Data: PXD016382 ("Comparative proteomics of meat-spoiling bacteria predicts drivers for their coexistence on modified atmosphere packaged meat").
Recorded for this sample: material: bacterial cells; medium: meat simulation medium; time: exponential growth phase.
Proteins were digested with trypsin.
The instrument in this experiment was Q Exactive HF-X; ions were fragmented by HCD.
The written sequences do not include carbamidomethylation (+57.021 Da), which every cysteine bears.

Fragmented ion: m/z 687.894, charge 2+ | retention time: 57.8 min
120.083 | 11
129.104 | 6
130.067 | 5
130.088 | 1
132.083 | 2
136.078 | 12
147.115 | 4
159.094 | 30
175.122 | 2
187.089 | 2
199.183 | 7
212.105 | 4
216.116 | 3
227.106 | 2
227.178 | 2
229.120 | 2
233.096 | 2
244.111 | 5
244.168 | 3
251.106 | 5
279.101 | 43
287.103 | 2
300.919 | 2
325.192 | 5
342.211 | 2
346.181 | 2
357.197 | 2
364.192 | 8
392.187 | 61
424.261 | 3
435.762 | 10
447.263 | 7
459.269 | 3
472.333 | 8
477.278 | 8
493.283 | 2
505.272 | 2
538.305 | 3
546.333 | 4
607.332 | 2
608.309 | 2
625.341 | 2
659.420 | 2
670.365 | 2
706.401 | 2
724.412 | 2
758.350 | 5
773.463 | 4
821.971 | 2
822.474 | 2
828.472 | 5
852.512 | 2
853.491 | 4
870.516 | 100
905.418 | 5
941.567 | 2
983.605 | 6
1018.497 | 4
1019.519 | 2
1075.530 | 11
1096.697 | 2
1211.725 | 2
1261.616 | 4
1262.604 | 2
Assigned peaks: y(1) 147.115 | y(4) 447.263 | y(5) 546.333 | y(6) 659.420 | y(7) 773.463 | y(8) 870.516 | y(8)^2 435.762 | y(9) 983.605 | y(10) 1096.697 | y(11) 1211.725 | b(2) 279.101 | b(3) 392.187 | b(4) 505.272 | y(1)-18 129.104 | y(1)-17 130.088 | y(8)-18 852.512 | y(8)-17 853.491 | a(2) 251.106 | a(3) 364.192 | a(4) 477.278 | internal LI-28 199.183 | internal PN 212.105 | internal LI 227.178 | internal DL 229.120 | internal IPN 325.192 | internal PNLV 424.261 | internal PNLVN 538.305 | internal PNLVNS 625.341 | Y immonium 136.078
Putative peptide: YDLIPNLVNSVK
Estimated confidence: 0.99
Modified residues: none
Explained intensity: 69%
Bonds covered: 9 of 11
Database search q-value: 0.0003
Order taken from the database: N9-V11